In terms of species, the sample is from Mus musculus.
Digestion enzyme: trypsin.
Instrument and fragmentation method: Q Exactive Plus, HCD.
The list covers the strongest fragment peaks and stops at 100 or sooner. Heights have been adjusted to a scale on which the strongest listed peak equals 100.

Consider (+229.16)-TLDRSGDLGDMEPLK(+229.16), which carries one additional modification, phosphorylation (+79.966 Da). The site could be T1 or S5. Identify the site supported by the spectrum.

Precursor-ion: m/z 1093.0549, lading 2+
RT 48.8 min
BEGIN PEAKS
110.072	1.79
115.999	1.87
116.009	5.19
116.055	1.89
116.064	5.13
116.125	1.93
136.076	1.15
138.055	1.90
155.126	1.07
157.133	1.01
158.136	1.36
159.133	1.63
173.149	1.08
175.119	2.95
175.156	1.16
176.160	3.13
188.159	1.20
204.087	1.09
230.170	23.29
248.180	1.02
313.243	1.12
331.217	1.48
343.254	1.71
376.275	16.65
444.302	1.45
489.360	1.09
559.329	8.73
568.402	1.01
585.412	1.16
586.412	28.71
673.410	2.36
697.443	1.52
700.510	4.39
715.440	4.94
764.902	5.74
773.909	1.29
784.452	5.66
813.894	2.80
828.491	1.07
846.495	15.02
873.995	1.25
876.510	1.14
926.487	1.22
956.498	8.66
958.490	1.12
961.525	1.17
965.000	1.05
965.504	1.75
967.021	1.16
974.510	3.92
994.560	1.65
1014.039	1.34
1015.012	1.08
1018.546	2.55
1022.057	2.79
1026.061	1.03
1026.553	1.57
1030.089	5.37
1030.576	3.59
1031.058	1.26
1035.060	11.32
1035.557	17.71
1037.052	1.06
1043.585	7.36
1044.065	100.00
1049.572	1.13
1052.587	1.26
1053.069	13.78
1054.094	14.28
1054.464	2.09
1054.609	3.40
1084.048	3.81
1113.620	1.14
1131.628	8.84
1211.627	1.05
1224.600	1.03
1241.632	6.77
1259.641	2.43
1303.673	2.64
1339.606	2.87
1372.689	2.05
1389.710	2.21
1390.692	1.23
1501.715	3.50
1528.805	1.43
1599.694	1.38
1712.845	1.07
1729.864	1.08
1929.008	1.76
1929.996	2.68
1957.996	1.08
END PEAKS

The site of modification is S5; the peptide is (+229.16)-TLDRS(+79.97)GDLGDMEPLK(+229.16). Evidence: b1 at 331.217, b3 at 559.329 and y12^2 at 813.894. Fits S5. Does not fit T1.

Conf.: 99%
Annotated peaks:
precursor-H3PO4^2	1044.065
y3	586.412
cleaved tag	230.170
y1	376.275
y5	846.495
y8	1131.628
b3	559.329
b7-H3PO4	956.498
b10-H3PO4	1241.632
y12-H3PO4^2	764.902
b5-H3PO4	784.452
precursor-H2O^2	1084.048
b12-H3PO4	1501.715
b10	1339.606
y12^2	813.894
y10	1303.673
y7	1018.546
y4-H2O	697.443
b1	331.217
b2	444.302
y12-H3PO4	1528.805
b12	1599.694
y6	961.525
y8-H2O	1113.620
y2	489.360
y5-H2O	828.491
y3-H2O	568.402